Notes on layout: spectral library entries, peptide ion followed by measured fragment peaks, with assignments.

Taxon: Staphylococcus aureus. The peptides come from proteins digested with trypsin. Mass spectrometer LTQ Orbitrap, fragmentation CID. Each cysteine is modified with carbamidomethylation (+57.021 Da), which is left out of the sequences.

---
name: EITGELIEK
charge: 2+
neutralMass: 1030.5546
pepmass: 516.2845
mz: [187.071,197.128,215.139,225.123,243.134,258.145,276.156,288.119,298.176,326.171,356.237,365.182,366.221,383.193,384.232,386.217,389.240,395.222,423.215,484.241,484.313,494.224,498.274,499.260,502.324,507.280,618.327,625.320,631.367,643.331,670.377,673.846,682.356,688.388,717.873,738.404,789.436,803.425,867.446,885.456]
h: [30,54,85,39,65,48,179,436,22,304,23,49,39,82,60,38,177,999,56,41,21,24,365,67,837,953,25,220,114,23,25,49,76,544,27,285,558,29,180,22]
label: ["int GE",null,"a2","b2-H2O","b2","y2-H2O","y2","int TGE",null,"b3-H2O",null,null,null,"b4-H2O",null,"y7-H2O²⁺","y3","y7²⁺",null,null,"y4-H2O",null,null,null,"y4","precursor-H2O²⁺",null,"b6-H2O","y5","b6","y6-H2O",null,null,"y6",null,"b7-H2O","y7",null,"b8-H2O","b8"]
Posterior probability: 0.99

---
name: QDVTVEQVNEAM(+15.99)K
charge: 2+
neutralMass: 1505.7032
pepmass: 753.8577
mz: [343.163,409.172,426.198,427.183,494.229,508.241,525.267,526.251,543.276,608.271,609.975,615.317,615.649,615.982,652.301,655.289,707.340,712.855,721.860,725.351,726.015,731.025,731.359,731.694,736.345,736.844,744.854,782.370,835.398,881.438,882.425,899.446,946.433,947.417,964.441,1013.486,1063.507,1142.531,1164.557,1263.619]
h: [59,168,62,73,97,179,62,64,70,338,70,84,292,211,66,71,167,66,107,138,46,225,312,87,59,63,999,52,267,59,150,70,57,91,690,60,177,76,215,70]
label: ["b3",null,"b4-H2O","b4-NH3","y4",null,"b5-H2O","b5-NH3","b5","y5",null,null,null,null,null,"b6-NH3","y6",null,"precursor-CH4SO²⁺",null,null,null,null,null,null,null,"precursor-H2O²⁺","b7-H2O","y7","b8-H2O","b8-NH3","b8","y8-H2O","y8-NH3","y8","b9","y9","b10","y10","y11"]
Posterior probability: 0.99

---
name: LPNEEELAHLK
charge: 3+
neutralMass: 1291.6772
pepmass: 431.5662
mz: [178.053,183.149,208.953,210.025,210.950,211.144,214.119,260.197,291.192,297.908,318.922,320.919,341.018,342.018,343.016,346.708,356.946,359.029,360.029,361.026,387.868,388.199,393.871,397.255,411.229,414.178,415.036,415.161,425.563,454.230,468.293,517.251,541.777,573.794,581.299,581.377,583.273,590.304,710.419,712.315]
h: [18,14,22,19,16,17,22,22,41,31,50,112,28,30,142,34,16,15,24,115,16,44,325,35,16,14,37,35,38,19,123,38,200,21,51,60,41,999,22,103]
label: [null,"a2",null,null,null,"b2",null,"y2","y5²⁺",null,null,null,null,null,null,"y6-H2O²⁺",null,null,null,null,null,null,"y10³⁺","y3","y7-H2O²⁺",null,null,null,"precursor-H2O³⁺","b4","y4","b9²⁺","y9²⁺","b10²⁺","y10-H2O²⁺","y5","b5","y10²⁺","y6","b6"]
Posterior probability: 0.99